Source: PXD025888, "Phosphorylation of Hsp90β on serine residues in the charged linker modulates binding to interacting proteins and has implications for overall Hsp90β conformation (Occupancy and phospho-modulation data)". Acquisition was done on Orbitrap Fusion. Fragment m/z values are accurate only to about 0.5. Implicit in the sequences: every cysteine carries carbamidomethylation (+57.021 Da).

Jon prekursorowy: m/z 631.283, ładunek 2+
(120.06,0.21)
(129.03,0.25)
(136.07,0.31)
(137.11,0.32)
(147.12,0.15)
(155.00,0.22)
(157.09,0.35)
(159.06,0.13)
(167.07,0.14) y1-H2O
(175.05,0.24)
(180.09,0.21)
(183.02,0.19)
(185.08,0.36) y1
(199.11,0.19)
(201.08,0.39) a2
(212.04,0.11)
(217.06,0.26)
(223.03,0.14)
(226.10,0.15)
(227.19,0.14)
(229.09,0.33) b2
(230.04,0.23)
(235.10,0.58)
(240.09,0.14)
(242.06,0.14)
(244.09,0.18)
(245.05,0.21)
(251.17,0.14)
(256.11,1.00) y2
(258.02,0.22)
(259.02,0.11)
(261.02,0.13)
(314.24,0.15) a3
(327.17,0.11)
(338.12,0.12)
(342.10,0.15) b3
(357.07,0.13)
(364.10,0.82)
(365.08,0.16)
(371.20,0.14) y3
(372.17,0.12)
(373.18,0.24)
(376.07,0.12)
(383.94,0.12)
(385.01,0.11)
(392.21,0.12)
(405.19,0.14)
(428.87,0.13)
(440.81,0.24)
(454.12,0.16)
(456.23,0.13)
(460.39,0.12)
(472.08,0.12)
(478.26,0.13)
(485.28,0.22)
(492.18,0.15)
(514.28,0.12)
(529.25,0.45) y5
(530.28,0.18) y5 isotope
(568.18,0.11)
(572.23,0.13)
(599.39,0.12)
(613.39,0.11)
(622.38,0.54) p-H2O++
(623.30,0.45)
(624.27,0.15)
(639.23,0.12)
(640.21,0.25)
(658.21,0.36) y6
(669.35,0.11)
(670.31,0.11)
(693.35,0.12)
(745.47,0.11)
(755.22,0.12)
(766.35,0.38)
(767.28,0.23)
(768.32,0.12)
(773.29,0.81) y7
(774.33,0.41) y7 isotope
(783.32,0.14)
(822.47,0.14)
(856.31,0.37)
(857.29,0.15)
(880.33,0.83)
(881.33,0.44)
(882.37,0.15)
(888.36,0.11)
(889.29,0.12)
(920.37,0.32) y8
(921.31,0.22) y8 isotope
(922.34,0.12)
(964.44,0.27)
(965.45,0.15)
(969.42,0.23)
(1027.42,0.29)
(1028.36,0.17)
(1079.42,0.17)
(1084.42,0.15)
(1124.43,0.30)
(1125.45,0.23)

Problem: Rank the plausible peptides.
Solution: LDLM[+15.9949]DEGTDAR[+10.0083]
Estimated probability: 99%